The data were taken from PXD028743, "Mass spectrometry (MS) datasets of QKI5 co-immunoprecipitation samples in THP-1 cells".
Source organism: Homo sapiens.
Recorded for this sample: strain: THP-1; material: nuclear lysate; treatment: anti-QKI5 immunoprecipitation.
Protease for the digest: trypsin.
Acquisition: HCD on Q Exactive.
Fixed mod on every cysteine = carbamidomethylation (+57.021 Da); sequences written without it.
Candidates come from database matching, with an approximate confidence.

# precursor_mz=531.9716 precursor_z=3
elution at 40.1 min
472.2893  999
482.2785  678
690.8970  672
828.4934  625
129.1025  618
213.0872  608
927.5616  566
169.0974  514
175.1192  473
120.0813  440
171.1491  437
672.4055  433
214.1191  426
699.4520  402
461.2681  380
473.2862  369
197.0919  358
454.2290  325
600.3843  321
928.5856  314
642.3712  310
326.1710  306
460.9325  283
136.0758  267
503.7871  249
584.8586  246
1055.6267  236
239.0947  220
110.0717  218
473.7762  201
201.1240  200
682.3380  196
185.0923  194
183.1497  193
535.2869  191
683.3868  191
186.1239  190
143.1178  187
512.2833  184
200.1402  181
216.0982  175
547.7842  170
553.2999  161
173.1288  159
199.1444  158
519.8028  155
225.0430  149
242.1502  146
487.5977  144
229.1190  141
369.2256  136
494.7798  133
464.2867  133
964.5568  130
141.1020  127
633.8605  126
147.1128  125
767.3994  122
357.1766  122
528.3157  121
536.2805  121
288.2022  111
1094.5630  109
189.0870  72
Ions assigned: 175.1192 = y1, 288.2022 = y2, 472.2893 = y4, 600.3843 = y5, 699.4520 = y6, 828.4934 = y7, 927.5616 = y8, 464.2867 = y8²⁺, 1055.6267 = y9, 528.3157 = y9²⁺, 584.8586 = y10²⁺, 642.3712 = y11²⁺, 690.8970 = y12²⁺, 460.9325 = y12³⁺, 214.1191 = b2, 519.8028 = y9-NH3²⁺, 633.8605 = y11-NH3²⁺, 197.0919 = b2-NH3, 553.2999 = b10-NH3²⁺, 186.1239 = a2, 326.1710 = PDL internal, 357.1766 = DLQ internal, 454.2290 = PDLQ internal, 682.3380 = PDLQVE internal, 461.2681 = y12³⁺ isotope
Top candidate: VNPDLQVEVKPSIR [confident, 99%]
PTMs: none; Intensity explained: 47%; Cleavages seen: 11 of 13; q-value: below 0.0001; Organism: Homo sapiens; Order taken from the database: V1-N2, P11-S12